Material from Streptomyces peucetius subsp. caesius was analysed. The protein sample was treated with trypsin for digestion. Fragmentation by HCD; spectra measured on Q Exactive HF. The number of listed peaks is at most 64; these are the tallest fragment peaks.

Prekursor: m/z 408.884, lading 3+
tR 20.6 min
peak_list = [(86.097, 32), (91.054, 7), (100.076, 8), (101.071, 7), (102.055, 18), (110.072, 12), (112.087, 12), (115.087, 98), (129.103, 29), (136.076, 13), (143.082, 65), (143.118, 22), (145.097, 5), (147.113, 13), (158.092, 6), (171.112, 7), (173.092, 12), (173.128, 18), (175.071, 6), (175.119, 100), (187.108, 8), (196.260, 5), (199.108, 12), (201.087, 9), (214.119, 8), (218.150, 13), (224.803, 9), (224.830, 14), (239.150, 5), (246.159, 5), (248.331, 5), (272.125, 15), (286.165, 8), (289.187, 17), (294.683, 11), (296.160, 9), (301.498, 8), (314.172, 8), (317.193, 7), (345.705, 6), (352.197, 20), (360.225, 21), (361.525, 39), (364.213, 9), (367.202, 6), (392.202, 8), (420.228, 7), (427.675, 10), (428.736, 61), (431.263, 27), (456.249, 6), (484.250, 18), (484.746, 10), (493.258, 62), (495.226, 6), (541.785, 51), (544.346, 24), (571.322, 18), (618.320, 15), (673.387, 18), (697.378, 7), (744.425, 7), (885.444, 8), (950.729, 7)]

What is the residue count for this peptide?
Residues: 11.

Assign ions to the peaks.
175.119,y1 +R
571.322,y5
286.165,y5^2
364.213,y6^2 +R
428.736,y7^2 +E
493.258,y8^2 +E
541.785,y9^2 +P
361.525,y9^3
143.082,b2 +AA
158.092,y1-NH3
484.250,y8-H2O^2
484.746,y8-NH3^2
115.087,a2
143.118,int GL-CO
171.112,int GL
86.097,L/I immonium
102.055,E immonium
112.087,R-NH3 immonium

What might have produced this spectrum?
AAPEERPGLER
Confidence: firm, 99%
Other possibilities: none